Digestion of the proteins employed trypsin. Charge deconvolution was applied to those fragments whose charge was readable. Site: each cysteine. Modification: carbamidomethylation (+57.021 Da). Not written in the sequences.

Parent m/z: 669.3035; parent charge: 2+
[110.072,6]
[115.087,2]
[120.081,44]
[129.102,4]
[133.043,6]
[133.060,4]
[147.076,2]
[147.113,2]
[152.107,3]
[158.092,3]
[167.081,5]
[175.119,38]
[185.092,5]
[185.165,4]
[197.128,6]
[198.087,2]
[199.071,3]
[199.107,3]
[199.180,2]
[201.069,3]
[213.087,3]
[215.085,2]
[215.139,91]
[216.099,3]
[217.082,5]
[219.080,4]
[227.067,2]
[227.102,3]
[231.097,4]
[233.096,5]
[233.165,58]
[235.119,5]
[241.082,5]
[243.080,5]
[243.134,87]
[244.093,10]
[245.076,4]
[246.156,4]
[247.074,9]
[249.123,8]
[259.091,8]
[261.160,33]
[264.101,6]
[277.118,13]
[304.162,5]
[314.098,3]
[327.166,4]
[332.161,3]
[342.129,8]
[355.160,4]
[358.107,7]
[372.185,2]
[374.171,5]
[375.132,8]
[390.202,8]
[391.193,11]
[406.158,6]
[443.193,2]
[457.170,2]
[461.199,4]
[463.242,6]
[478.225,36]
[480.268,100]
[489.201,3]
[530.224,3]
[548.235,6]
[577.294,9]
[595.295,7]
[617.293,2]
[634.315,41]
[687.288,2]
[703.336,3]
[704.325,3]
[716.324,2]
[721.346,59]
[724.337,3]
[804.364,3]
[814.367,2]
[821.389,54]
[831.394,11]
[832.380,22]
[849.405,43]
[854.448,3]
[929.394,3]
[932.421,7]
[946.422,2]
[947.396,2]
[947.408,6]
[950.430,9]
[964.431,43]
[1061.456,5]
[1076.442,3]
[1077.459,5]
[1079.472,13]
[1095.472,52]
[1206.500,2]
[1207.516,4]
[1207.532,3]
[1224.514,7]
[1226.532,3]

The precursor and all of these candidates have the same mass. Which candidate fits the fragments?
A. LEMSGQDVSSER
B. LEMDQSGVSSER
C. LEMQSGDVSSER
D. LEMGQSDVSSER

Candidate B: LEMDQSGVSSER. Matched b and y ions per candidate: 13 for A, 16 for B, 12 for C and 12 for D.

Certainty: almost certain
Ions assigned: {"y1-NH3": 158.092, "y1": 175.119, "internal-QS-H2O": 198.087, "internal-SE-H2O": 199.071, "a2": 215.139, "internal-QS": 216.099, "internal-SE": 217.082, "internal-MD-CO": 219.080, "b2": 243.134, "internal-DQ": 244.093, "internal-MD": 247.074, "y2": 304.162, "internal-QSGV": 372.185, "b3": 374.171, "internal-MDQ": 375.132, "y3": 391.193, "y4-NH3": 461.199, "y4": 478.225, "b4": 489.201, "y10(2+)": 548.235, "y5": 577.294, "y6-NH3": 617.293, "y6": 634.315, "y7-H2O": 703.336, "y7-NH3": 704.325, "y7": 721.346, "y8-H2O": 831.394, "y8-NH3": 832.380, "y8": 849.405, "b9-H2O": 929.394, "y9-H2O": 946.422, "b9": 947.408, "y9": 964.431, "y10-H2O": 1077.459, "y10": 1095.472, "y11-H2O": 1206.500, "y11": 1224.514}